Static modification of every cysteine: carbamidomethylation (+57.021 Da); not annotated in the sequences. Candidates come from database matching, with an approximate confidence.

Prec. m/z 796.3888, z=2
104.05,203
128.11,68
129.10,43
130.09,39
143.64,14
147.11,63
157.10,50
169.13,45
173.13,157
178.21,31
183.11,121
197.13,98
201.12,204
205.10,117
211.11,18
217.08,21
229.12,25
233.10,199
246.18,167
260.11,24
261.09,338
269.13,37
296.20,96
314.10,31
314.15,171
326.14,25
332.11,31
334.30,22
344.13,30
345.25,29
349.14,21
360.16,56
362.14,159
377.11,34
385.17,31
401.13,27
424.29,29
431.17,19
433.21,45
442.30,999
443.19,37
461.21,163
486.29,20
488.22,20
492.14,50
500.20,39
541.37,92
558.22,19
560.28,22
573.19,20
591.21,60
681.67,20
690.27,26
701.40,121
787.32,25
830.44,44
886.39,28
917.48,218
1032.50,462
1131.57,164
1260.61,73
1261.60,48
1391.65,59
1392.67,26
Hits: {"VTMEVDAECVP[Oxidation]VVK": "fair, 80%", "VTM[Oxidation]EVDAECVPVVK": "speculative, 20%"}
Fragment ions for the leading candidate: [(147.11, "y(1)"), (246.18, "y(2)"), (345.25, "y(3)"), (917.48, "y(8)"), (1032.50, "y(9)"), (1131.57, "y(10)"), (1260.61, "y(11)"), (1391.65, "y(12)"), (201.12, "b(2)"), (461.21, "b(4)"), (560.28, "b(5)"), (129.10, "y(1)-18"), (130.09, "y(1)-17"), (183.11, "b(2)-18"), (314.15, "b(3)-18"), (443.19, "b(4)-18"), (173.13, "a(2)"), (433.21, "a(4)"), (205.10, "TM-28 internal"), (211.11, "EV-18 internal"), (229.12, "EV internal"), (233.10, "TM internal"), (260.11, "CV internal"), (261.09, "ME internal"), (360.16, "MEV internal"), (362.14, "TME internal"), (104.05, "Imm-M")]

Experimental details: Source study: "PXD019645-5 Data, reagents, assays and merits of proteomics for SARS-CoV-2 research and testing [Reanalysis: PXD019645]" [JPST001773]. Digestion protease: trypsin. Analysis was carried out on Orbitrap Fusion Lumos.